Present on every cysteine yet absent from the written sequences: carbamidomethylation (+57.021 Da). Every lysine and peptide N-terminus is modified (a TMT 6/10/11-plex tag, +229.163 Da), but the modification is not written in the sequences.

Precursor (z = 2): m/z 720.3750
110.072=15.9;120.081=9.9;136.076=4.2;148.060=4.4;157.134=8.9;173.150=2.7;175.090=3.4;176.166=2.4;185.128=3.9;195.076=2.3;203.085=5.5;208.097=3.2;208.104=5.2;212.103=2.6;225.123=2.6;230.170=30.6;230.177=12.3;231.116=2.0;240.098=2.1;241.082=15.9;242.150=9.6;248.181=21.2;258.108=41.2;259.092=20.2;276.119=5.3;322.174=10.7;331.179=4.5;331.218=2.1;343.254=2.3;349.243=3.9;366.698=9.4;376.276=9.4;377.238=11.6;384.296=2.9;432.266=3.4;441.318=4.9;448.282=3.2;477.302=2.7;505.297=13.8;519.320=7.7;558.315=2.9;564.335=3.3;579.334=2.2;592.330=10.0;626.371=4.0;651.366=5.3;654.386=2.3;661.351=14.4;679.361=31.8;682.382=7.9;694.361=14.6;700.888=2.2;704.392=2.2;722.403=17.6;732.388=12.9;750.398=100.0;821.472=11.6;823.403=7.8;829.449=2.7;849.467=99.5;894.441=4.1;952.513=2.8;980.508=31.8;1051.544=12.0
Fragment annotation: 750.40 -> b5+ | 849.47 -> b6+ | 258.11 -> y2-H2O+ | 679.36 -> b4+ | 980.51 -> b7+ | 230.17 -> tag ion | 259.09 -> y2-NH3+ | 722.40 -> a5+ | 661.35 -> b4-H2O+ | 505.30 -> b2+ | 732.39 -> b5-H2O+ | 1051.54 -> b8+ | 821.47 -> a6+ | 377.24 -> b1+ | 592.33 -> b3+ | 120.08 -> imm(F) | 242.15 -> internal LQ | 157.13 -> internal AL-CO | 203.09 -> internal MA | 276.12 -> y2+ | 651.37 -> a4+ | 148.06 -> y1+ | 185.13 -> internal AL | 349.24 -> a1+ | 175.09 -> internal MA-CO | 564.34 -> a3+ | 952.51 -> a7+ | 477.30 -> a2+ | 231.12 -> internal VM
Assignment: FQSSAVMALQE
Reliability: firm, 99%
Not ruled out: none close
Chemical formula: C60[13C]4H103N14[15N]O20S
Mass error: +1.8 ppm
Share of listed intensity explained: 72%
Bonds covered: 10 of 10
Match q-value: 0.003
Precursor neutral mass: 1438.735 Da

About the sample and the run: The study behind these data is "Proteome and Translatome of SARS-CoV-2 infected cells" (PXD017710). The biological material was derived from Homo sapiens. Experimental condition: run type: fraction series; material: cells; fraction: 4. Proteins were proteolysed with trypsin. Peptides were fragmented with HCD and the spectra were recorded on Q Exactive HF.